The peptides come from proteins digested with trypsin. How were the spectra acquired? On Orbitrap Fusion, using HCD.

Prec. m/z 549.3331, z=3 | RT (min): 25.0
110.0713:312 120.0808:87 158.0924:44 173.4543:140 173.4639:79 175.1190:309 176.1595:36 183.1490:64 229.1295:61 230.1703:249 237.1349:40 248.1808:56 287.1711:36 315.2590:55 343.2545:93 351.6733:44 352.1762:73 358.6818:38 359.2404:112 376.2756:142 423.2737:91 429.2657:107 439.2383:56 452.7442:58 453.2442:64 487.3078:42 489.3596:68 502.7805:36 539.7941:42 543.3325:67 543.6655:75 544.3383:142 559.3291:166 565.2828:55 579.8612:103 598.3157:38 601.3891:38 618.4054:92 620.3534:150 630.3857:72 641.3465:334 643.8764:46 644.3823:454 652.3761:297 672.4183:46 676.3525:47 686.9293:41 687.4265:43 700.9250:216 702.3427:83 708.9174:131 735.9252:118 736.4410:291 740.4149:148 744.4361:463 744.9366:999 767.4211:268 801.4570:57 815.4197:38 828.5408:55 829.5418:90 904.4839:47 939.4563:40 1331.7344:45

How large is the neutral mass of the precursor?
1644.977 Da, i.e. (m/z − 1.00728) × 3.

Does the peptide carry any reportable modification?
Yes, the peptide is modified: a TMT 6/10/11-plex tag on the N-terminus and a TMT 6/10/11-plex tag on K6.

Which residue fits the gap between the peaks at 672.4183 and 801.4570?
They sit 129.0387 apart, and that matches glutamate (E) (residue mass 129.0426).

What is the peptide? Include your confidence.
(+229.16)-ISEIEK(+229.16)EIAR
Reliability: 0.99

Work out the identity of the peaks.
b7²⁺ at 644.3823 | y1 at 175.1190 | y9²⁺ at 652.3761 | b9²⁺ at 736.4410 | whole tag at 230.1703 | b8²⁺ at 700.9250 | b3 at 559.3291 | y7²⁺ at 544.3383 | y3 at 359.2404 | b6²⁺ at 579.8612 | b1 at 343.2545 | y5²⁺ at 423.2737 | p-H2O³⁺ iso1 at 543.6655 | p-H2O³⁺ at 543.3325 | y2-NH3 at 229.1295 | b5 at 801.4570 | a1 at 315.2590 | b4 at 672.4183 | y1-NH3 at 158.0924
Further peaks fit a co-eluting peptide: (+229.16)-AQPDVHFFQGLR [z=3] - b2 at 429.2657 | y5 at 620.3534 | b4 at 641.3465 | b5 at 740.4149 | y6 at 767.4211 | y7 at 904.4839